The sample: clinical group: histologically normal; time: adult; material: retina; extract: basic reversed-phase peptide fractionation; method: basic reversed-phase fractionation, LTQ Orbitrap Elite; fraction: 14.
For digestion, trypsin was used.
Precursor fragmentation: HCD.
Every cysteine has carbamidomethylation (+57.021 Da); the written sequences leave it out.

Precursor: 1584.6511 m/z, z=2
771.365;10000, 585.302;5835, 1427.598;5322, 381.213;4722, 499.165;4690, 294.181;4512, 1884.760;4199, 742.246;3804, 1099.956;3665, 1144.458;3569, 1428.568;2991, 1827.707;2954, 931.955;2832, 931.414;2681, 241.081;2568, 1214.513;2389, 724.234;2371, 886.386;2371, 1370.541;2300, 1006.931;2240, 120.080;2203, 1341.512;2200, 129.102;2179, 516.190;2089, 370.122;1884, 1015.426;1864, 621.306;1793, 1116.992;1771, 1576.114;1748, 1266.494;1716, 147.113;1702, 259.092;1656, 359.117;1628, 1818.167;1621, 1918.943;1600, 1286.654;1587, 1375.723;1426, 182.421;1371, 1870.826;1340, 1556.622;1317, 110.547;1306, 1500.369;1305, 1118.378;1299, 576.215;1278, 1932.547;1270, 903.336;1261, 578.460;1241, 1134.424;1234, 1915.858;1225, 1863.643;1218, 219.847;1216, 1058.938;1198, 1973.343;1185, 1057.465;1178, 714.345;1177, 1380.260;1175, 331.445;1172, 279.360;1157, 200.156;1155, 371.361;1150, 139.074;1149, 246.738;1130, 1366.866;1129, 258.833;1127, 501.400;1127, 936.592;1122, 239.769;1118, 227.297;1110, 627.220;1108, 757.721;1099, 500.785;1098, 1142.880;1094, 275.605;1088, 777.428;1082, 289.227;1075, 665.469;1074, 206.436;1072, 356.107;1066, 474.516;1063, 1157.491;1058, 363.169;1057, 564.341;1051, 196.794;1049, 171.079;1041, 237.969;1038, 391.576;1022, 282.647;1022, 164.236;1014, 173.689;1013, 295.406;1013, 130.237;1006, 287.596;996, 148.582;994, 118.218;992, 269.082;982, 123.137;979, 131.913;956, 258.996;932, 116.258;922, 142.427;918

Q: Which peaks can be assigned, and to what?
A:
  147.113 y1
  294.181 y2
  381.213 y3
  585.302 y5
  714.345 y6
  771.365 y7
  886.386 y8
  1015.426 y9
  1144.458 y10
  1370.541 y12
  1427.598 y13
  1556.622 y14
  1884.760 y18
  1006.931 y19^2
  1099.956 y21^2
  1157.491 y22^2
  241.081 b2
  370.122 b3
  499.165 b4
  627.220 b5
  742.246 b6
  1341.512 b12
  129.102 y1-H2O
  724.234 b6-H2O
  1266.494 b11-H2O
  1576.114 precursor-NH3^2
  259.092 EE internal
  359.117 DGEG internal
  516.190 EEEQ internal
  120.080 imm F

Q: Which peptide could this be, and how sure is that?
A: {"[Gln->pyro-Glu]-QEEEQDLDGEKGPSSEGPEEEDGEGFSFK": 0.99}

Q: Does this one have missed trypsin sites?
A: Count: 1. Location: after K11.

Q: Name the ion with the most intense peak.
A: Ion y7 is the peak at m/z 771.365: the last 7 residues (GEGFSFK), charge 1+.

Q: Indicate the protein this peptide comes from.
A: Matrix-remodeling-associated protein 7 (MXRA7, P84157), residues 114 to 142.